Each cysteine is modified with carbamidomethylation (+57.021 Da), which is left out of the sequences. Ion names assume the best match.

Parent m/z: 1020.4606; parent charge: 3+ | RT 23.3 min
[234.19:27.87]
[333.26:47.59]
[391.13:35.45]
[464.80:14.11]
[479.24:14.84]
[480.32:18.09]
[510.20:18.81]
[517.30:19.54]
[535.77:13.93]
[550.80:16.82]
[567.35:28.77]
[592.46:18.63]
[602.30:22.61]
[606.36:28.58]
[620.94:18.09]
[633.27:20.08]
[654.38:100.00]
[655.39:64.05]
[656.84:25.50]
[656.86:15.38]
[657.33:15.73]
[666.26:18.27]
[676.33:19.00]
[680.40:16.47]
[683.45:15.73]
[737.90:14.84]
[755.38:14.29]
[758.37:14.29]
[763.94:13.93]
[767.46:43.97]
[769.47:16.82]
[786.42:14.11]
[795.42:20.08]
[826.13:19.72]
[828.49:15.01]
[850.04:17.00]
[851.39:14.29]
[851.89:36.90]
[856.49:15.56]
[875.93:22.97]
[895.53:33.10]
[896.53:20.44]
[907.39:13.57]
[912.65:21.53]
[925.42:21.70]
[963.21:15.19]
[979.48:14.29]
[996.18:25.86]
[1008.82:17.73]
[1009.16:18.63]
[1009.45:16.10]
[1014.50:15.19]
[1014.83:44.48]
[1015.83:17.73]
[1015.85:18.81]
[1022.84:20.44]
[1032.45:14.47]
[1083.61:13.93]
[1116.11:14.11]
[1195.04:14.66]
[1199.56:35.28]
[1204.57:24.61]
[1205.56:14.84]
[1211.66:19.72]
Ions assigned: 234.19 is y2 +SK, 333.26 is y3 +V, 480.32 is y4 +F, 567.35 is y5 +S, 654.38 is y6 +S, 767.46 is y7 +I, 895.53 is y8 +Q, 1083.61 is y10 +ST, 1211.66 is y11 +Q, 606.36 is y11++, 907.39 is b8, 851.39 is b14++, 1032.45 is b17++ +FQS, 657.33 is b6-H2O, 758.37 is b7-H2O, 1014.83 is precursor-H2O+++, 896.53 is y8 M+1
Candidates:
1) FPATEETMYQLCDDFQSTQISSFVSK, probability 0.90
Mods: only the fixed ones; Elemental formula: C134H199N31O47S2; Error: +0.8 ppm; Explained intensity: 35%; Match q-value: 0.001; Protein match: Vacuolar cation-transporting ATPase YPK9 (YPK9, Q12697); Residues: 613-638; Species: Saccharomyces cerevisiae; Measured neutral mass: 3058.360 Da; Order not shown by the fragments: F1-M8, Y9-D14, S25-K26

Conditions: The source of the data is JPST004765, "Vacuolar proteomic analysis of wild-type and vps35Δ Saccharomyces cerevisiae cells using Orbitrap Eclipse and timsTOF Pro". The sample was sourced from Saccharomyces cerevisiae. Vacuoles isolated from stationary-phase yeast cells; label-free LC-MS/MS acquired on Orbitrap Eclipse and timsTOF Pro for cross-validation. Recorded for this sample: strain: BY4741; material: isolated vacuoles; genotype: vps35 deletion; time: stationary phase. Proteolysis: trypsin. Fragment tolerance: 0.5 m/z.